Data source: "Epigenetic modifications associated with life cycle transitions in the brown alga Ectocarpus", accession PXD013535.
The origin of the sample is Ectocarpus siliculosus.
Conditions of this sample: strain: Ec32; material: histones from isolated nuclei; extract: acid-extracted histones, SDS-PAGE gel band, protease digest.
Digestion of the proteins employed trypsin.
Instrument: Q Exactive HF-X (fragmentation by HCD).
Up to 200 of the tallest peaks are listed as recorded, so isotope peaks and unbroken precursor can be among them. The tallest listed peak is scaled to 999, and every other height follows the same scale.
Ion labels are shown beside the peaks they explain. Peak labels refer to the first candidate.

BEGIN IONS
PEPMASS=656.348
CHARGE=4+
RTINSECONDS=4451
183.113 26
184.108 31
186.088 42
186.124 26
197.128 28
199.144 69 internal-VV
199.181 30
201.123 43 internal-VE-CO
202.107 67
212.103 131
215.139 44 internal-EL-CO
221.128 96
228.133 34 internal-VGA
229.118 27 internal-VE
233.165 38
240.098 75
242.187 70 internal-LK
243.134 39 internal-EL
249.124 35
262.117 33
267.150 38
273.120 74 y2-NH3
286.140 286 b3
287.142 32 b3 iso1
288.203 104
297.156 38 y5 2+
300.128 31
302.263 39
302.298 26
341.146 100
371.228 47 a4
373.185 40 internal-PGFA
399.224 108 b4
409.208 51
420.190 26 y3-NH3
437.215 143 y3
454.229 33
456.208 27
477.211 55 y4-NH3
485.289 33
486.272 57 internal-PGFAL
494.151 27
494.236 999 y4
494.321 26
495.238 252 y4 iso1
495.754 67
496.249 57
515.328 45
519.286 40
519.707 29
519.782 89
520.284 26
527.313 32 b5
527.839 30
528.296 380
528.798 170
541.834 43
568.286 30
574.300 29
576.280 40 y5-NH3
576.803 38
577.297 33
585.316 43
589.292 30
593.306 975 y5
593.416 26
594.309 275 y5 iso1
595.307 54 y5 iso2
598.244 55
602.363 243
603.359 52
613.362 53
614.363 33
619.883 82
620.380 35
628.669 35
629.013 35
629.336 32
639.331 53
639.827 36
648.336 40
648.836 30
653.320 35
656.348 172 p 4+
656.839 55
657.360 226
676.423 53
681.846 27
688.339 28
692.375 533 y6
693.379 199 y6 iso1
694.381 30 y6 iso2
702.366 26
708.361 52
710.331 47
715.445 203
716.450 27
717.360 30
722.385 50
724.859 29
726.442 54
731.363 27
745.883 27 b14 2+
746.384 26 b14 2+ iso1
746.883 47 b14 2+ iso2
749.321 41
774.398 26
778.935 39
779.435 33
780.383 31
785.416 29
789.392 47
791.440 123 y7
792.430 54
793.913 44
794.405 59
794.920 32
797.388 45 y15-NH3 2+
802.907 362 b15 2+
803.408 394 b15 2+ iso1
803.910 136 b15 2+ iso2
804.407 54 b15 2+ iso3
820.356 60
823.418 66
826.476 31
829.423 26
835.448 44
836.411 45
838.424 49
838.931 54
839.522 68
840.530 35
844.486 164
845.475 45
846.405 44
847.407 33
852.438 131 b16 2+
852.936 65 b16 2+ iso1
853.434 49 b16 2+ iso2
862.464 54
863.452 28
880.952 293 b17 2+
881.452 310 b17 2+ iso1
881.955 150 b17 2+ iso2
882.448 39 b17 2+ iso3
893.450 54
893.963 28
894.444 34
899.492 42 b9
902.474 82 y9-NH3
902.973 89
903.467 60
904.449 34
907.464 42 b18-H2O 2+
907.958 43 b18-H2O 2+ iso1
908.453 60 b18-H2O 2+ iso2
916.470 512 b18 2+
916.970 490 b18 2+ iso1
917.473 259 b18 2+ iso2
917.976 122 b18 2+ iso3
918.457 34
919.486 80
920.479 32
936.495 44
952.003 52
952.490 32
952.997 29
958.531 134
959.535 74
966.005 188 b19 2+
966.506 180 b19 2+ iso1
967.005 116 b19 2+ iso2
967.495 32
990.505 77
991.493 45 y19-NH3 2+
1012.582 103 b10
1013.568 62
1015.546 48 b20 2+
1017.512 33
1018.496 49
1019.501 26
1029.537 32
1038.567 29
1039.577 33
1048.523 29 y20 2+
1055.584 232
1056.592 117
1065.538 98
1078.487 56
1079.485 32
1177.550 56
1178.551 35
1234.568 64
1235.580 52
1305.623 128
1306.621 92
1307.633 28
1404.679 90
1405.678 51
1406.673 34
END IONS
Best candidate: GVELKPGFALPHDENVGAVVVGFDR
Match confidence: 0.99
PTMs: none
Chemical formula: C119H184N32O35
Theoretical neutral mass: 2621.3602 Da
Cleavages seen: 14 of 24
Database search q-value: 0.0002
Protein match: Catalytic/ hydrolase/ phosphoglycolate phosphatase/ phosphoric monoester hydrolase (Esi_0130_0079, D7FJB9)
Protein positions: 197-221
Taxon: Ectocarpus siliculosus